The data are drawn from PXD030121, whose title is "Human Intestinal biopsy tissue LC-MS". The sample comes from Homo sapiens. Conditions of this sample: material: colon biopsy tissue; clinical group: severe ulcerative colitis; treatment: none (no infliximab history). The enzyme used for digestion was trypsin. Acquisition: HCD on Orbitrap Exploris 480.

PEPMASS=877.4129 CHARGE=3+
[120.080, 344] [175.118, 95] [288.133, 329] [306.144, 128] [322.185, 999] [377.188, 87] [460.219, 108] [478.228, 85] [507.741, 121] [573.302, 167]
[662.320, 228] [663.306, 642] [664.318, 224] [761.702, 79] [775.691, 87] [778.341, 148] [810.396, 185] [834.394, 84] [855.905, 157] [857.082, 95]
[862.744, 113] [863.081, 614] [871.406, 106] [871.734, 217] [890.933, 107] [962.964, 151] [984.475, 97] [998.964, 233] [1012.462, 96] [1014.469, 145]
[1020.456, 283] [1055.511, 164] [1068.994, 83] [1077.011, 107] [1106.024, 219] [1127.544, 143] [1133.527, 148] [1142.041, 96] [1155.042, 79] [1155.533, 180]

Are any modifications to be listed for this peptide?
Yes, it is modified: carbamidomethylation on C11 and deamidation on N20.

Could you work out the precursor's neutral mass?
Take the m/z, subtract 1.00728, multiply what remains by 3, and you get 2629.217 Da.

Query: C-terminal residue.
R, arginine.

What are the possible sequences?
- GTFSQLSELHC[+57.0215]DKLHVDPEN[+0.9840]FR (99%)

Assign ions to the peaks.
120.080 immonium F | 175.118 y1 | 288.133 b3-H2O | 306.144 b3 | 322.185 y2 | 507.741 y8++ | 663.306 y5 | 778.341 y6 | 834.394 y13++ | 871.406 precursor-H2O+++ | 871.734 precursor-NH3+++ | 890.933 y14++ | 984.475 b17++ | 998.964 y16++ | 1014.469 y8 | 1055.511 y17++ | 1127.544 y9 | 1155.042 b20++

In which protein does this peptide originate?
Hemoglobin subunit delta (HBD, P02042), residues 84 to 105.

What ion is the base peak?
At m/z 322.185 the ion is y2, which denotes the last 2 residues (FR), charge 1+.